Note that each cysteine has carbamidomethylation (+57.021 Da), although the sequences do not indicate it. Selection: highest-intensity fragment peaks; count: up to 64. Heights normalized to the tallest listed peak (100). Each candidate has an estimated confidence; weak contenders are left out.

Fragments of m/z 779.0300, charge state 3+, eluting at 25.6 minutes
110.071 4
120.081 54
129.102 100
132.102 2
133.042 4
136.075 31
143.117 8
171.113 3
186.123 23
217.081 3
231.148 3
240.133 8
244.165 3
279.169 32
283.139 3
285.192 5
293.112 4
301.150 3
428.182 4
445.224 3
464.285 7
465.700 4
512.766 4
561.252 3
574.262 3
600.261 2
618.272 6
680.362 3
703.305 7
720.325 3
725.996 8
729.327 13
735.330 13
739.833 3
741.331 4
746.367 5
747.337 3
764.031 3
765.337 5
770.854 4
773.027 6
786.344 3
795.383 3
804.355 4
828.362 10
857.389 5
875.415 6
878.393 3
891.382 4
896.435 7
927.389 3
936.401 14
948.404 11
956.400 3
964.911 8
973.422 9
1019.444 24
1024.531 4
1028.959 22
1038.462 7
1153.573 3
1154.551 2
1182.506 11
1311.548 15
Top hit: KGVCEETSGAYEKTDTDGKFL
Estimated confidence: 0.99
Lower-ranked matches: none
Modified residues: only the fixed ones
Error: -0.2 ppm
Share of listed intensity explained: 60%
Cleavages seen: 18 of 20
Organism: Homo sapiens
Fragment assignments: 120.08: imm F | 132.10: y1 | 133.04: imm C(cam) | 136.08: imm Y | 186.12: b2 | 217.08: TD internal | 279.17: y2 | 285.19: b3 | 293.11: YE internal | 301.15: DGK internal | 445.22: b4 | 464.29: y4 | 465.70: b9-18^2 | 512.77: y9^2 | 574.26: b5 | 680.36: y6 | 703.31: b6 | 720.33: b13^2 | 770.85: b14^2 | 773.03: precursor-18^3 | 786.34: b7-18 | 795.38: y7 | 804.36: b7 | 828.36: b15^2 | 891.38: b8 | 896.44: y8 | 927.39: b17-18^2 | 936.40: b17^2 | 948.40: b9 | 956.40: b18-17^2 | 964.91: b18^2 | 1019.44: b10 | 1024.53: y9 | 1028.96: b19^2 | 1153.57: y10 | 1182.51: b11 | 1311.55: b12

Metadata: Species sampled: Homo sapiens. Sample details: material: urine; clinical group: healthy; extract: protein fraction (ultrafiltration retentate, digested); fraction: fraction 7-9; method: LC-MS/MS, Q Exactive. The data were collected using HCD fragmentation.